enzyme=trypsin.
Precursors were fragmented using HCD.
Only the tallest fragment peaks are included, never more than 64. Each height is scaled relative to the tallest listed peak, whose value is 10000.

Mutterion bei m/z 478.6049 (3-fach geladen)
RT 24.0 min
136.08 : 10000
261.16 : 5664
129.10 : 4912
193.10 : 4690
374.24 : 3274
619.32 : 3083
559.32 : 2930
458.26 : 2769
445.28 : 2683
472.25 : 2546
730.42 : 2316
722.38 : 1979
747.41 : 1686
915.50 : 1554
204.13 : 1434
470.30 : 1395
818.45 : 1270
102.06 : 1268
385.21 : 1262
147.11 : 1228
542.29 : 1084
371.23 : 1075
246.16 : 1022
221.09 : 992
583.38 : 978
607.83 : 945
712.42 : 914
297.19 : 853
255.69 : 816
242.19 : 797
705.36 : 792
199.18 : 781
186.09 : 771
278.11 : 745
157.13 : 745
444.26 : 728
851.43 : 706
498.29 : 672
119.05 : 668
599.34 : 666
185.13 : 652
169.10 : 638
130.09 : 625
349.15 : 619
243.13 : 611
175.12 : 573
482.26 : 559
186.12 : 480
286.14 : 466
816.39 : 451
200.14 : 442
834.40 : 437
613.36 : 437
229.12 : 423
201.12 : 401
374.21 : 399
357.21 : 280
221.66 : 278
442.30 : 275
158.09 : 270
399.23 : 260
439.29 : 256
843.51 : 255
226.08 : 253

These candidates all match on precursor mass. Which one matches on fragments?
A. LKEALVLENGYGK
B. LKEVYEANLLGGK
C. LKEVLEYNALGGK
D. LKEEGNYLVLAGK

C - LKEVLEYNALGGK.

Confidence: high, 99%
Marked peaks:
- imm. E, 102.06
- y1-H2O, 129.10
- y1-NH3, 130.09
- imm. Y, 136.08
- y1, 147.11
- int AL-CO, 157.13
- int NA-CO, 158.09
- int AL, 185.13
- int NA, 186.09
- y2-H2O, 186.12
- int EV-CO, 201.12
- y2, 204.13
- int EV, 229.12
- b2, 242.19
- int LE, 243.13
- y3, 261.16
- int YN, 278.11
- int YNA, 349.15
- y4-NH3, 357.21
- b3, 371.23
- y4, 374.24
- a4, 442.30
- y5, 445.28
- b4, 470.30
- y6-NH3, 542.29
- y6, 559.32
- b5, 583.38
- y7-NH3, 705.36
- b6, 712.42
- y7, 722.38
- y8-NH3, 834.40
- y8, 851.43